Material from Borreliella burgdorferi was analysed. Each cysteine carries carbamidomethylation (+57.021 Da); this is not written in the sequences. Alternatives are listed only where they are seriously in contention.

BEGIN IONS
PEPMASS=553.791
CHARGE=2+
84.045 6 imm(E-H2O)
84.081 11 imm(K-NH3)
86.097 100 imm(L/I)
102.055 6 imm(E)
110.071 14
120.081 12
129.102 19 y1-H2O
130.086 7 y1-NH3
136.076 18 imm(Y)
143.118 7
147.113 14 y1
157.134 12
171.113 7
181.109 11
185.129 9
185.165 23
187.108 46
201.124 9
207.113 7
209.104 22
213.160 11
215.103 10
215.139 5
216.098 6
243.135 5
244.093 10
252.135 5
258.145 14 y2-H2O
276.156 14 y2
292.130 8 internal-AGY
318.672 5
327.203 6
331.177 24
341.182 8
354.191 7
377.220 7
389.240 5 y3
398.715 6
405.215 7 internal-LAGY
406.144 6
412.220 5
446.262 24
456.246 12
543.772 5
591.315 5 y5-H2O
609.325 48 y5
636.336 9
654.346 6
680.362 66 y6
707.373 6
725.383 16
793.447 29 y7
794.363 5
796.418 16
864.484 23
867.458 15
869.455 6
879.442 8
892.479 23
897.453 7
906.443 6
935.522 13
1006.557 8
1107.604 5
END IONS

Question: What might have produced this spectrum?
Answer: (+42.01)-DRLAGYLEK - fairly confident, 90%

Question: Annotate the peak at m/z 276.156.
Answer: The signal at m/z 276.156 corresponds to y2, namely the last 2 residues (EK), charge 1+.

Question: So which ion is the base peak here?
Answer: The ion imm(L/I) accounts for m/z 86.097: the immonium ion of leucine or isoleucine.